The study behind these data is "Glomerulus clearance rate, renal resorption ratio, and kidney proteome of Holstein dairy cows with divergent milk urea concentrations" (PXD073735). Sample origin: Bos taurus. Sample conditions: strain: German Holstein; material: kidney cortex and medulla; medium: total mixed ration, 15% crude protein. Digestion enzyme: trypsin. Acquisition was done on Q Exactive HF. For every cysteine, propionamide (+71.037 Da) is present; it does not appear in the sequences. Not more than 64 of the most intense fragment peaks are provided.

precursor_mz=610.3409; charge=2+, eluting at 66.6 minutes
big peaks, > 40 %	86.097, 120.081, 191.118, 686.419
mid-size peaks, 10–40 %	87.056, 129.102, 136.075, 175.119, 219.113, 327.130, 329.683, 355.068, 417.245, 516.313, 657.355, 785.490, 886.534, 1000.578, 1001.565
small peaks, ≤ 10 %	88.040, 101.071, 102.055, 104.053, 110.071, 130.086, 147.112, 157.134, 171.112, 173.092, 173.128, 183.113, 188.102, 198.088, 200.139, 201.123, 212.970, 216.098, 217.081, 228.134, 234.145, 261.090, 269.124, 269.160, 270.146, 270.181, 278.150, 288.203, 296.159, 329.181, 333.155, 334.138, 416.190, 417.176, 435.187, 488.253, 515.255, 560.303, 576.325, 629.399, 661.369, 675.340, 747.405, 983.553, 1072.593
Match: FAN[Deamidated]TVGLVIER (prob. 98%)
PTMs: deamidation on N3; Molecular formula: C55H90N14O17; Calculated mass: 1218.6608 Da; Taxon: Bos taurus; Measured neutral mass: 1218.667 Da; Order not shown by the fragments: I9-E10
Matched peaks:
686.419	y_6
120.081	imm. F
86.097	imm. L/I
191.118	a_2
219.113	b_2
785.490	y_7
175.119	y_1
1001.565	y_9
886.534	y_8
516.313	y_4
417.245	y_3
334.138	b_3
217.081	internal N[Deamidated]T
417.176	b_4-H2O
435.187	b_4
102.055	imm. E
629.399	y_5
173.128	internal TV-CO
1072.593	y_10
171.112	internal GL
983.553	y_9-H2O
183.113	internal TV-H2O
201.123	internal TV
270.181	internal VGL